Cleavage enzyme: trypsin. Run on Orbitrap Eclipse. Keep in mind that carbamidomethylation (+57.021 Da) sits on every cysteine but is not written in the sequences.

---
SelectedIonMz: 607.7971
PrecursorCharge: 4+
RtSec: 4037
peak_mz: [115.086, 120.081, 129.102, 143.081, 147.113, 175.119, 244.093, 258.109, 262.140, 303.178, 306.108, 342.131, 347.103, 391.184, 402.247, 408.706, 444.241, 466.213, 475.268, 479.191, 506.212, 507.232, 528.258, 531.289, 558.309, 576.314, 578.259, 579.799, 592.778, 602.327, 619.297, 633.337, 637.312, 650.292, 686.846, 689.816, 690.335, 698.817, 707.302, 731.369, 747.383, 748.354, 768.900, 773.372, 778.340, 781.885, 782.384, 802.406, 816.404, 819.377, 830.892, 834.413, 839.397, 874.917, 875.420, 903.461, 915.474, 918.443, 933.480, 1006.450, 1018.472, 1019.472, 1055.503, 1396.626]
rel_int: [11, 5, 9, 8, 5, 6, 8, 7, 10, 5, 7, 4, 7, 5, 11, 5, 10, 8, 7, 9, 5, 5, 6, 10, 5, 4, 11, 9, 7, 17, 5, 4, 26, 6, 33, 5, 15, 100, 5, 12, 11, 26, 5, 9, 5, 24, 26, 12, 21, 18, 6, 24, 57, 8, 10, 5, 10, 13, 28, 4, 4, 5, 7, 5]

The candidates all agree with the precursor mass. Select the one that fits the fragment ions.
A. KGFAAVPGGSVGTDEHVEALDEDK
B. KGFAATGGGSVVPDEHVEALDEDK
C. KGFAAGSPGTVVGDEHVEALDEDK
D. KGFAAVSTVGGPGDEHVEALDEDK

Option B: KGFAATGGGSVVPDEHVEALDEDK.

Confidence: high
Interpreted peaks:
y1	147.113
y2	262.140
y3	391.184
y4	506.212
y5	619.297
y6	690.335
y7	819.377
y8	918.443
y9	1055.503
y9²⁺	528.258
y10²⁺	592.778
y11²⁺	650.292
y12	1396.626
y12²⁺	698.817
y12³⁺	466.213
y13²⁺	748.354
b5	475.268
b6	576.314
b7	633.337
b9	747.383
b10	834.413
b11	933.480
y1-H2O	129.102
y12-H2O²⁺	689.816
b6-H2O	558.309
b10-H2O	816.404
b10-H2O²⁺	408.706
b11-H2O	915.474
int(AA-CO)	115.086
int(AA)	143.081
int(PDE)	342.131
int(PDEH)	479.191
int(PDEHV)	578.259
int(PDEHVE)	707.302
imm F	120.081